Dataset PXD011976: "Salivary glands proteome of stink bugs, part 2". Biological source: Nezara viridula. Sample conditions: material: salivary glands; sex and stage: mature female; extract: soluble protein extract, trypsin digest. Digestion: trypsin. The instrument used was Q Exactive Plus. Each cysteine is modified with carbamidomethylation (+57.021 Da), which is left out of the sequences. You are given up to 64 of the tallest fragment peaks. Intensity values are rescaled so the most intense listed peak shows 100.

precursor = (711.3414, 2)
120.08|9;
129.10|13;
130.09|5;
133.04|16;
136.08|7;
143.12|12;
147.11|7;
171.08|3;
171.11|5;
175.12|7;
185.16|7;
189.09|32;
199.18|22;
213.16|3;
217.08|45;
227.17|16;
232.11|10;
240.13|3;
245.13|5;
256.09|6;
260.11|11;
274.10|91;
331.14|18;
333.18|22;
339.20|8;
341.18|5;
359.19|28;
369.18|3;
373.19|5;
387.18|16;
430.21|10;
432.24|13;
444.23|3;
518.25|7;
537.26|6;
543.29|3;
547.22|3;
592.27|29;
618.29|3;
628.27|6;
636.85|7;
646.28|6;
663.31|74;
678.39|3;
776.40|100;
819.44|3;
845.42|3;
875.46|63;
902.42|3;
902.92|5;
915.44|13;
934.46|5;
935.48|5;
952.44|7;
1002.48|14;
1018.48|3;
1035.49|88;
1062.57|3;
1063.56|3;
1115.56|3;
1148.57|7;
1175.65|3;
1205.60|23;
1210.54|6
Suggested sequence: SEGLCVIACVGEK
Confidence in the match: firm
Error: -0.6 ppm | Source protein: Triosephosphate isomerase (NEZAVI_LOCUS5274, A0A9P0ECK9) | Protein's organism: Nezara viridula | Precursor neutral mass: 1420.668 Da
What each peak is:
120.08|9 [none];
129.10|13 [y1-H2O+];
130.09|5 [y1-NH3+];
133.04|16 [imm. C(cam)];
136.08|7 [none];
143.12|12 [internal GL-CO];
147.11|7 [y1+];
171.08|3 [none];
171.11|5 [internal GL];
175.12|7 [none];
185.16|7 [internal VI-CO];
189.09|32 [a2+];
199.18|22 [none];
213.16|3 [internal VI];
217.08|45 [b2+];
227.17|16 [none];
232.11|10 [internal CV-CO];
240.13|3 [none];
245.13|5 [none];
256.09|6 [b3-H2O+];
260.11|11 [internal CV];
274.10|91 [b3+];
331.14|18 [internal GLC];
333.18|22 [y3+];
339.20|8 [none];
341.18|5 [none];
359.19|28 [a4+];
369.18|3 [b4-H2O+];
373.19|5 [internal LCV];
387.18|16 [b4+];
430.21|10 [internal GLCV];
432.24|13 [y4+];
444.23|3 [internal CVIA];
518.25|7 [y9++];
537.26|6 [none];
543.29|3 [none];
547.22|3 [b5+];
592.27|29 [y5+];
618.29|3 [a6+];
628.27|6 [b6-H2O+];
636.85|7 [none];
646.28|6 [b6+];
663.31|74 [y6+];
678.39|3 [none];
776.40|100 [y7+];
819.44|3 [none];
845.42|3 [none];
875.46|63 [y8+];
902.42|3 [none];
902.92|5 [none];
915.44|13 [none];
934.46|5 [none];
935.48|5 [none];
952.44|7 [none];
1002.48|14 [none];
1018.48|3 [none];
1035.49|88 [y9+];
1062.57|3 [none];
1063.56|3 [none];
1115.56|3 [none];
1148.57|7 [none];
1175.65|3 [none];
1205.60|23 [y11+];
1210.54|6 [none]